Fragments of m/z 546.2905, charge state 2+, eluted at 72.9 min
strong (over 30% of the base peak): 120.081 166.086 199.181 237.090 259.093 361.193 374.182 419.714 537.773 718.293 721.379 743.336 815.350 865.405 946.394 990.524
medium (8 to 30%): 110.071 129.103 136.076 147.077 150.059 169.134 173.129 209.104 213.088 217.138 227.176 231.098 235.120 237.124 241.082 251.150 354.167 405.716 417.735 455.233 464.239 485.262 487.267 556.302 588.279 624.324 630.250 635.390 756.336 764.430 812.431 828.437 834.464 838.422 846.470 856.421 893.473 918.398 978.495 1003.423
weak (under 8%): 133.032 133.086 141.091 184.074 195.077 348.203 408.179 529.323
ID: TPEEAYRIL
Confidence: very likely
Next best: none found
Mods: none | Monoisotopic mass: 1090.5659 Da | Mass error: +0.5 ppm | Cleavages seen: 4 of 8 | Precursor neutral mass: 1090.566 Da
Assignments: 635.390 y5, 764.430 y6, 893.473 y7, 990.524 y8, 227.176 y2-H2O, 537.773 parent-NH3 2+, 136.076 imm. Y
Likely also present: EELPHIHAF/2 at m/z 546.78, with 166.086 y1, 237.124 y2, 259.093 b2, 374.182 y3, 487.267 y4, 624.324 y5, 721.379 y6, 834.464 y7

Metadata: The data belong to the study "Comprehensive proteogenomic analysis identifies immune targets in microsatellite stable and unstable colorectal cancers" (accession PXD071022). Source organism: Homo sapiens. Conditions of this sample: material: primary tumor tissue (rectum); clinical group: rectum adenocarcinoma; extract: HLA class I peptides (W6/32 immunoprecipitation). These are peptides measured without any protease digest. Instrument | Orbitrap Ascend.